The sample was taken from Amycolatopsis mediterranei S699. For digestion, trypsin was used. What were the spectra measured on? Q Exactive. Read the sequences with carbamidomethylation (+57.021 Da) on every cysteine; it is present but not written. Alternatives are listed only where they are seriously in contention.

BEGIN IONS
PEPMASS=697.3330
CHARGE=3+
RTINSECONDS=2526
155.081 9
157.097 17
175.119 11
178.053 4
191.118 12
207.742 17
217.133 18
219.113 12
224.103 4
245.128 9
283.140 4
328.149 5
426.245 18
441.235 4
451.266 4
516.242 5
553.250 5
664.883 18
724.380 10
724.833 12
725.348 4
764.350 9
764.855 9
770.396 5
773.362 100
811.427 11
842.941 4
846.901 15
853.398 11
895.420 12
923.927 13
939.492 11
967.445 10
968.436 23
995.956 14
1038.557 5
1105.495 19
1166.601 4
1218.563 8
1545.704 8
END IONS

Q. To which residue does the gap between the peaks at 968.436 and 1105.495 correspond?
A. With a residue mass of 137.059, histidine (H) matches the gap of 137.059.

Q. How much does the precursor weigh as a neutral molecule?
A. Neutral mass = 3 × (m/z − 1.00728) = 2088.977 Da.

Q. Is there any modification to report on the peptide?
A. Negative.

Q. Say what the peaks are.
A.
* 175.12 = y1
* 451.27 = y3
* 853.40 = y7
* 968.44 = y8
* 1105.50 = y9
* 553.25 = y9(2+)
* 1218.56 = y10
* 724.83 = y12(2+)
* 1545.70 = y13
* 773.36 = y13(2+)
* 846.90 = y14(2+)
* 895.42 = y15(2+)
* 923.93 = y16(2+)
* 967.45 = y17(2+)
* 995.96 = y18(2+)
* 157.10 = b2
* 764.35 = y13-H2O(2+)
* 764.86 = y13-NH3(2+)
* 283.14 = b4-H2O
* 725.35 = b8-H2O
* 155.08 = internal-GP
* 217.13 = internal-PF-CO
* 245.13 = internal-PF
* 328.15 = internal-PTE
* 441.24 = internal-PTEL

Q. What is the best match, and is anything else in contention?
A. VGSGPFPTELHDESGEYLR, 99%

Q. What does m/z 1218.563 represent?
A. The signal at m/z 1218.563 corresponds to y10, namely the last 10 residues (LHDESGEYLR), charge 1+.

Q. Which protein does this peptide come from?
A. Adenylosuccinate synthetase (purA, A0A9R0P7S3), residues 273 to 291.

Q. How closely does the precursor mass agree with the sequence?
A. From the calculated m/z, 697.3324, an error of +0.9 ppm follows.

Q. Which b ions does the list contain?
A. b2.